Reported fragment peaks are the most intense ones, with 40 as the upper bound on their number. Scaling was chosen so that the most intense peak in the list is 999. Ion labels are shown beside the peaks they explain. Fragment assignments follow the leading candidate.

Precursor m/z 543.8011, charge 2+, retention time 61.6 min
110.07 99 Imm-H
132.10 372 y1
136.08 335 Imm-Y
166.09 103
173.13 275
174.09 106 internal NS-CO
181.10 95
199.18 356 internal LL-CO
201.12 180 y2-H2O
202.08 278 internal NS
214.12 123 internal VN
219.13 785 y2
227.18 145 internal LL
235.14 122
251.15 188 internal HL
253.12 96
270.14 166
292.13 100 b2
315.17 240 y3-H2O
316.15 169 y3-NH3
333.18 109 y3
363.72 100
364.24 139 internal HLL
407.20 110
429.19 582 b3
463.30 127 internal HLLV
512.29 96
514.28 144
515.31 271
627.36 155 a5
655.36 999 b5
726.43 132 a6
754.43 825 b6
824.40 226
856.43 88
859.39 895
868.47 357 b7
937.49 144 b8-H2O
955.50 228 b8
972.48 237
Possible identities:
1) YQHLLVNSI [99%]
Formula: C50H79N13O14; Theoretical neutral mass: 1085.5869 Da; Precursor mass error: +0.6 ppm; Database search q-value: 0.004; Neutral mass: 1085.588 Da; Stretches of unproven order: Y1-Q2

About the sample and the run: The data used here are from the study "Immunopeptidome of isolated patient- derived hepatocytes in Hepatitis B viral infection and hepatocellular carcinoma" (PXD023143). Material from Homo sapiens was analysed. Sample details: extract: HLA-I bound peptides (immunoprecipitation). These peptides were analyzed without prior protease digestion. Recorded with HCD fragmentation (instrument: Orbitrap Fusion Lumos).